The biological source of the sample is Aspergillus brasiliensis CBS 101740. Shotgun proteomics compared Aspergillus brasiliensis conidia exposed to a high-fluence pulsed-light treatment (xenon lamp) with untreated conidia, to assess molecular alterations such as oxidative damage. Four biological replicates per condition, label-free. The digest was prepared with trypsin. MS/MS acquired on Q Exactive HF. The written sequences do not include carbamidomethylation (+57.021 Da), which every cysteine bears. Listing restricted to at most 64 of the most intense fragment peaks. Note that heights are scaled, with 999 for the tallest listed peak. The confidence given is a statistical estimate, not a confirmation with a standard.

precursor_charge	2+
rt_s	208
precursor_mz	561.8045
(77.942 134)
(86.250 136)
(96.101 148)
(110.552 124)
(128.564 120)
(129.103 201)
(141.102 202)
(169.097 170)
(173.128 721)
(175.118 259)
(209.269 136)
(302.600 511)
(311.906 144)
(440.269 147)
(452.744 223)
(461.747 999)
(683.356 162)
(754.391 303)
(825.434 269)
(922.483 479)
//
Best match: SLPAAQDHKR
Match confidence: 0.99
PTMs: none
Elemental formula: C47H79N17O15
Precursor mass error: +0.3 ppm
Intensity explained: 70%
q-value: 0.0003
Taxon: Aspergillus brasiliensis
Identified fragments:
m/z 141.102: int PA-CO
m/z 169.097: int PA
m/z 173.128: a2
m/z 175.118: y1
m/z 440.269: y3
m/z 452.744: y8-H2O^2+
m/z 461.747: y8^2+
m/z 683.356: y5
m/z 754.391: y6
m/z 825.434: y7
m/z 922.483: y8